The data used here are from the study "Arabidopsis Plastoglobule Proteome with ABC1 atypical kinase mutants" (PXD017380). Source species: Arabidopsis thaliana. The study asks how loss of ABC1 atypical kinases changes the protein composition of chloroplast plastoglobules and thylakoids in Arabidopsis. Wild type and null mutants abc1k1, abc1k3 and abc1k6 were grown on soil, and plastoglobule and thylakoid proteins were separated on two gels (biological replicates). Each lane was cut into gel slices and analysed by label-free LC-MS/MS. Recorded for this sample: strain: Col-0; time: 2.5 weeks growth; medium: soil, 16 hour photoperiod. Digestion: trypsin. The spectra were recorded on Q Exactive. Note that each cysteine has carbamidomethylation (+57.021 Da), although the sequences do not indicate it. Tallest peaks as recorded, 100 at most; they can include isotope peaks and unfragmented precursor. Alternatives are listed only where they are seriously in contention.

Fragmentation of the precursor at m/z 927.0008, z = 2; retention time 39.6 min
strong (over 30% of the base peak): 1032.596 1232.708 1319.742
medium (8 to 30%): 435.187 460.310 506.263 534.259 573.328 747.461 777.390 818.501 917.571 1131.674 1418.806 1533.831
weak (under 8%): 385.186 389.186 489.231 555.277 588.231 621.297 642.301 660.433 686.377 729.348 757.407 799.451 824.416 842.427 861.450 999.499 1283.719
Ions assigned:
460.310 y4
660.433 y6 +SI
747.461 y7 +S
818.501 y8 +A
917.571 y9 +V
1032.596 y10 +D
1131.674 y11 +V
1232.708 y12 +T
1319.742 y13 +S
1418.806 y14 +V
1533.831 y15 +D
435.187 b4
534.259 b5 +V
621.297 b6 +S
506.263 a5
Leading candidate: GYVDVSTVDVASSILISK
Certainty: high
Modified residues: none | Chemical formula: C82H137N19O29 | Mass error: +2.2 ppm | Matched intensity: 81% | Backbone bonds with an ion: 11 of 17 | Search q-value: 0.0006 | Neutral mass: 1851.987 Da